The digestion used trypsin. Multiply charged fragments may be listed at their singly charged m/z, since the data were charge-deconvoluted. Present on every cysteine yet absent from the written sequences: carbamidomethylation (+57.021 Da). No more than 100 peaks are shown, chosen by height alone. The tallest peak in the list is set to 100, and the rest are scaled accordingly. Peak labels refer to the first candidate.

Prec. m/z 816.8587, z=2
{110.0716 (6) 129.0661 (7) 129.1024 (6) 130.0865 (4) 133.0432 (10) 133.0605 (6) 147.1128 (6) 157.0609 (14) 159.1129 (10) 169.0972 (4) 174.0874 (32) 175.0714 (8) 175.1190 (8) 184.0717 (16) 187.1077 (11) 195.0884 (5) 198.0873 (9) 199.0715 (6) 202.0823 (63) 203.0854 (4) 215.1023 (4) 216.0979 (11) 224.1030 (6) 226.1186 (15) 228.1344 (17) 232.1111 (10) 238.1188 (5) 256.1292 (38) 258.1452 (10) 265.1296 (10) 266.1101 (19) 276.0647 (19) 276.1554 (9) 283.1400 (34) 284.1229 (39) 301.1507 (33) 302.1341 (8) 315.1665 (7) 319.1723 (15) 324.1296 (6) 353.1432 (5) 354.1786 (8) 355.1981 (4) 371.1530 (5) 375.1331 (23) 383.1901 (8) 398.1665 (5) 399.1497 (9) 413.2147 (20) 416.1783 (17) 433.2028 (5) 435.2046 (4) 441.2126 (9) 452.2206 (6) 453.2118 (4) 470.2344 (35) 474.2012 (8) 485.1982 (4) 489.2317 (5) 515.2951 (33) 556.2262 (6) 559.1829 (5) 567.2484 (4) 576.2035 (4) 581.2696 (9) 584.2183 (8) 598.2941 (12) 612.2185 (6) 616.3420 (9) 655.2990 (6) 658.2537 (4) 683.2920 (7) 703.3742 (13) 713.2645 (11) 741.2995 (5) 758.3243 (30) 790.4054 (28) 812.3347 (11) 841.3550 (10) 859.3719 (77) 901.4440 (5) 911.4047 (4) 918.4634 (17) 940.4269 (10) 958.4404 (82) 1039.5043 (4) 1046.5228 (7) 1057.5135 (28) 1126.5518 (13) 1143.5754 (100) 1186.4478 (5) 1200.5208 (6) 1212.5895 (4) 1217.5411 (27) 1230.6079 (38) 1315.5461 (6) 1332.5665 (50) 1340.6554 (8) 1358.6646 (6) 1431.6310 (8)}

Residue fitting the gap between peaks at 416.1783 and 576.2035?
With a residue mass of 160.0306, cysteine (C) with carbamidomethylation matches the gap of 160.0252.

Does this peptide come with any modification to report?
No modifications to list.

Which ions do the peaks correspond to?
110.0716 imm. H
129.1024 y1-H2O
130.0865 y1-NH3
133.0432 imm. C(cam)
147.1128 y1
159.1129 internal SV-CO
169.0972 internal SV-H2O
174.0874 a2
184.0717 b2-H2O
187.1077 internal SV
195.0884 internal GH
202.0823 b2
203.0854 b2 M+1
215.1023 internal VD
258.1452 y2-H2O
276.0647 internal DC
276.1554 y2
283.1400 b3-H2O
284.1229 b3-NH3
301.1507 b3
302.1341 internal SVD
324.1296 internal GHE
375.1331 internal VDC
398.1665 b4-H2O
399.1497 b4-NH3
413.2147 y3
416.1783 b4
452.2206 y4-H2O
453.2118 y4-NH3
470.2344 y4
474.2012 internal VDCV
559.1829 b5-NH3
576.2035 b5
581.2696 y5-NH3
598.2941 y5
658.2537 b6-NH3
741.2995 y6-NH3
758.3243 y6
841.3550 y7-H2O
859.3719 y7
940.4269 y8-H2O
958.4404 y8
1039.5043 y9-H2O
1057.5135 y9
1200.5208 y10-NH3
1217.5411 y10
1315.5461 y11-NH3
1332.5665 y11
1431.6310 y12

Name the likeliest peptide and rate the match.
NSVDCVVTCQGHEK (99%)

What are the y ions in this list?
y1, y2, y3, y4, y5, y6, y7, y8, y9, y10, y11 and y12.

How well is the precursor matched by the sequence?
That is an error of -0.2 ppm, since the calculated m/z is 816.8589.

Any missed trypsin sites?
Count: 0.

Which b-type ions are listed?
b2, b3, b4 and b5.